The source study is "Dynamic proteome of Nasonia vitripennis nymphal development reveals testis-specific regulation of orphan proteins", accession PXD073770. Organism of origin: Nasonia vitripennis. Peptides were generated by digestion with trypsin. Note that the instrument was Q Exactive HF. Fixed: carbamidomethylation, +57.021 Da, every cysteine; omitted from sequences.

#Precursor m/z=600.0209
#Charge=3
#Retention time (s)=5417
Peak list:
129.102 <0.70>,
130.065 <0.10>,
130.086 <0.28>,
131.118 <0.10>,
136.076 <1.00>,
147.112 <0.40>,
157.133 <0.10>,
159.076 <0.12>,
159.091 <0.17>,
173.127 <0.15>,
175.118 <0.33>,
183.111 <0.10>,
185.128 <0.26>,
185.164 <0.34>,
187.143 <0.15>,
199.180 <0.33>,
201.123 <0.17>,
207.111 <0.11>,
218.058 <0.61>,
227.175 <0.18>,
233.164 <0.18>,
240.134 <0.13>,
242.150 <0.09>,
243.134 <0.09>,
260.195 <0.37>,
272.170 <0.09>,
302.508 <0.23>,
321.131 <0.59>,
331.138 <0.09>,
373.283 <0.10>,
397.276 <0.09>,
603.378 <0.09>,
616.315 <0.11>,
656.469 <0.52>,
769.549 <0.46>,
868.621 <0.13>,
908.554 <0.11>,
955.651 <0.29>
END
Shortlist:
1) GCIVDANLSVLALVIIK (prob. 99%)
Molecular formula: C81H144N20O23S; Calculated monoisotopic mass: 1797.0434 Da; Error: -1.4 ppm; Share of listed intensity explained: 44%; Protein's organism: Nasonia vitripennis; Measured neutral mass: 1797.041 Da; Order not fixed by the main ion series: G1-C2, V4-L8, A12-V14
Peak annotations:
y(1)-H2O	129.10
y(1)-NH3	130.09
y(1)	147.11
y(3)(2+)	187.14
b(2)	218.06
y(2)	260.20
b(3)	331.14
y(3)	373.28
int. VLAL	397.28
y(6)	656.47
y(7)	769.55
y(8)	868.62
y(9)	955.65